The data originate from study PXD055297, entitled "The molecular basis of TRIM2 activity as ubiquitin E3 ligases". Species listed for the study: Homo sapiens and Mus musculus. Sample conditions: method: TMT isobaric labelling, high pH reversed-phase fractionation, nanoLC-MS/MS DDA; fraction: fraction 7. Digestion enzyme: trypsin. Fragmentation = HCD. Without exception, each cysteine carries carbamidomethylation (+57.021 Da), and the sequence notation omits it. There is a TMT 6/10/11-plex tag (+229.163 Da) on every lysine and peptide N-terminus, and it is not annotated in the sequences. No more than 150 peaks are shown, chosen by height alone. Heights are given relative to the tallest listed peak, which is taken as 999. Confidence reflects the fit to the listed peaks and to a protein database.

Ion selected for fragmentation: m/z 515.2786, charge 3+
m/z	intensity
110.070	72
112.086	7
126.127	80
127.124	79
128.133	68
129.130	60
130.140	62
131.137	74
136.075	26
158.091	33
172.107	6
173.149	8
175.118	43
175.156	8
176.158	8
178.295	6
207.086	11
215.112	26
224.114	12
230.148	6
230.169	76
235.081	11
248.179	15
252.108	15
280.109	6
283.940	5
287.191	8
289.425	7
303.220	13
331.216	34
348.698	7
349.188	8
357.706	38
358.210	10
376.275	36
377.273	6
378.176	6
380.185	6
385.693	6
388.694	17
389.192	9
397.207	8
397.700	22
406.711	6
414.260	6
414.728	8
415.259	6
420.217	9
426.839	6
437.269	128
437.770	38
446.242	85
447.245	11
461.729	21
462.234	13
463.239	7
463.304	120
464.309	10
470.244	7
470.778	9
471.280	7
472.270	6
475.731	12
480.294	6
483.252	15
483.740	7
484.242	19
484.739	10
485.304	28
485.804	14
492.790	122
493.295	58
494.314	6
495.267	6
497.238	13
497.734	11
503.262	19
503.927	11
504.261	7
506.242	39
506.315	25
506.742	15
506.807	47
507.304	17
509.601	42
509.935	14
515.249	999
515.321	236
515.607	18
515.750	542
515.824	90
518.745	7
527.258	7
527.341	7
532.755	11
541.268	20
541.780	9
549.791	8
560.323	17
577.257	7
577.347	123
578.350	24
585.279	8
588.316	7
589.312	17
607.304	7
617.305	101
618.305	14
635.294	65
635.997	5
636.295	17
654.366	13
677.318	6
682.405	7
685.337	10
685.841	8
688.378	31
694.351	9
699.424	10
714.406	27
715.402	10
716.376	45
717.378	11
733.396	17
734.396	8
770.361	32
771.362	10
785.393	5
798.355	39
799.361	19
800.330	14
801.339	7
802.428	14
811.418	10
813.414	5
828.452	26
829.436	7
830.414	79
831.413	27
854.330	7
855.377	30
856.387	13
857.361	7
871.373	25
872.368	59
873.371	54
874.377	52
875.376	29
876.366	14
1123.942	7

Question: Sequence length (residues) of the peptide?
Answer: 10 residues long.

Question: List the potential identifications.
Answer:
* TN(+0.98)GNVNHNSK, very strong

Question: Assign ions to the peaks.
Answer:
y1	376.275
y2	463.304
y3	577.347
y4	714.406
y4(2+)	357.706
y5	828.452
y5(2+)	414.728
y8(2+)	549.791
y9(2+)	607.304
b1	331.216
b2	446.242
b3	503.262
b4	617.305
b5	716.376
b6	830.414
b7(2+)	484.242
b8(2+)	541.268
y3-17	560.323
y4-18(2+)	348.698
y4-17(2+)	349.188
y5-17	811.418
b7-17(2+)	475.731
b8-17(2+)	532.755
a1	303.220
a4	589.312
a5	688.378
parent-17(3+)	509.601
int(NH-28)	224.114
int(NH)	252.108
immonium H	110.070
cleaved tag	230.169
reporter	126.127
reporter	127.124
reporter	128.133
reporter	129.130
reporter	130.140
reporter	131.137
y4(2+) M+1	358.210
b2 M+1	447.245
y2 M+1	464.309
b7(2+) M+1	484.739
b3 M+1	504.261
parent-17(3+) M+1	509.935
y3 M+1	578.350
b4 M+1	618.305
y4 M+1	715.402
b5 M+1	717.378
b6 M+1	831.413

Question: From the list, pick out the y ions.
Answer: y1, y2, y3, y4, y5, y8 and y9.